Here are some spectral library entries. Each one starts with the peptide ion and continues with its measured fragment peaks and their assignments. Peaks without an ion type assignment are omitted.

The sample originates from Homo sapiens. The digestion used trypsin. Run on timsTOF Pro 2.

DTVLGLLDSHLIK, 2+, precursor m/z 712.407
260.193|1 "y(2)"; 298.137|6 "b(3)-H2O"; 429.228|5 "b(4)"; 486.255|7 "b(5)"
498.291|7 "y(9)²⁺"; 510.328|9 "y(4)"; 597.367|3 "y(5)"; 807.475|2 "y(7)-H2O"
825.478|31 "y(7)"; 938.554|44 "y(8)"; 977.589|5 "y(9)-H2O"; 995.580|100 "y(9)"
1108.677|50 "y(10)"; 1164.625|14 "b(11)"; 1207.754|13 "y(11)"
Est. probability: 0.99